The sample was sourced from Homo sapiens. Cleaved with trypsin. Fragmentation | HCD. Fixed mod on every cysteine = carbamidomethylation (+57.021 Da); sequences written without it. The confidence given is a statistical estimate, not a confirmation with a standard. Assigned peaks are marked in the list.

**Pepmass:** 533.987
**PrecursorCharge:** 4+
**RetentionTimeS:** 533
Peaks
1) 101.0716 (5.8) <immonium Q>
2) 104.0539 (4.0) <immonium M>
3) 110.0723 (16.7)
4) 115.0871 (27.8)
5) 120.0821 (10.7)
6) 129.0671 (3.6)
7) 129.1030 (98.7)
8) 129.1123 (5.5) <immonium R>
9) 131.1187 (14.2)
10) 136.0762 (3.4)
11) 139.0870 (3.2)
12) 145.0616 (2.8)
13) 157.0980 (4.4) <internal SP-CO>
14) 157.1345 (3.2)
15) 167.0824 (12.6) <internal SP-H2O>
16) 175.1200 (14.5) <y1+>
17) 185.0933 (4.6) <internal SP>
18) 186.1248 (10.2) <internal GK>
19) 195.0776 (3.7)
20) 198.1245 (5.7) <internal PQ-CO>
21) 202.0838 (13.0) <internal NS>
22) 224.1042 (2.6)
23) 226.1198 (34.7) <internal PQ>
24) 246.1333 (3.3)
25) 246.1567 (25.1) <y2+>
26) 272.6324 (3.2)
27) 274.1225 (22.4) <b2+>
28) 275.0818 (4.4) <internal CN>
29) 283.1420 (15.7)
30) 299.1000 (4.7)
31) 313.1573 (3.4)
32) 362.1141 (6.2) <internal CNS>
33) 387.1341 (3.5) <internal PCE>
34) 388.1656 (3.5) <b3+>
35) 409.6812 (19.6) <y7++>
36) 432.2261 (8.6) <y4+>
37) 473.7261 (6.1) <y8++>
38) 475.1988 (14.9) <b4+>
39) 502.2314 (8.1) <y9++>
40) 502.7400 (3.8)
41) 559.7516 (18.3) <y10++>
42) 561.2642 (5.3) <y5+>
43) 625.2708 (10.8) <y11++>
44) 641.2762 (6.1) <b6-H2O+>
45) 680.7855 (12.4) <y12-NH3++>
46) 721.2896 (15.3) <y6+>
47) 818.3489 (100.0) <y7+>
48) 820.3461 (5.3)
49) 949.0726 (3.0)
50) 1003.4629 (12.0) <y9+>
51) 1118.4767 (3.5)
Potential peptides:
  LCNSPSPQMN[Deamidated]GKPCEGEAR: 99%
Modified residues: deamidation on N10
Chemical formula: C84H137N27O32S3
Monoisotopic mass: 2131.9085 Da
Explained intensity: 64%
Bond coverage: 13 of 18
Taxon: Homo sapiens
Precursor neutral mass: 2131.919 Da
Order not fixed by the main ion series: L1-C2, P5-Q8, G16-E17